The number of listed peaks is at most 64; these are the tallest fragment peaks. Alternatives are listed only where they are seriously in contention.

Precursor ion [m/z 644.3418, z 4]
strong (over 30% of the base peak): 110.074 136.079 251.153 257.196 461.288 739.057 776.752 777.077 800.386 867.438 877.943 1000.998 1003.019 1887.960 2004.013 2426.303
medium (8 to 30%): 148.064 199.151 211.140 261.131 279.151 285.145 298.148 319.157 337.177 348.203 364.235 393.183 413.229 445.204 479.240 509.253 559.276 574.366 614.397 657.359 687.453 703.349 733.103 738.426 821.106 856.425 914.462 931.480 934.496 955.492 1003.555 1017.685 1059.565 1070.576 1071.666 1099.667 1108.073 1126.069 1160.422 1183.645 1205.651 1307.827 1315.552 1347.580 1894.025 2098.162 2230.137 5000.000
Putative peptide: LPIHLLGLRVDWDDRWINDVE (0.99)
Monoisotopic mass: 2573.3391 Da | Mass error: -0.4 ppm | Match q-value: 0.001 | Species: Homo sapiens | Measured neutral mass: 2573.338 Da | Residues whose order the peaks leave open: G7-D11, W12-D14, R15-N18
Peak identities: 148.064 y1, 931.480 y7, 1347.580 y10, 1887.960 y15, 1000.998 y16^2, 1126.069 y18^2, 821.106 y20^3, 211.140 b2, 461.288 b4, 574.366 b5, 687.453 b6, 614.397 b11^2, 738.426 b18^3, 776.752 b19^3, 914.462 y7-NH3, 1205.651 b20-NH3^2, 348.203 PIH internal, 364.235 IHL internal, 110.074 imm. H, 777.077 b19^3 iso1

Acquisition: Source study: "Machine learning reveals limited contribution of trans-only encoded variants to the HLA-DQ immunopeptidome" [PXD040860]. This one is from Homo sapiens. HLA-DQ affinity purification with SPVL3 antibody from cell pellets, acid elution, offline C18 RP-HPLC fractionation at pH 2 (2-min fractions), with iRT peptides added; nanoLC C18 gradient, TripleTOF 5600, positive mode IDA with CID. Conditions of this sample: run type: fraction series; strain: IHW09004; material: HLA-homozygous B lymphoblastoid cells; medium: RPMI with 15% fetal bovine serum and sodium pyruvate; extract: HLA-DQ-bound peptides (SPVL3 antibody affinity eluate); fraction: RP-HPLC fraction 26. There was no protease digestion in this experiment. Measured on TripleTOF 5600.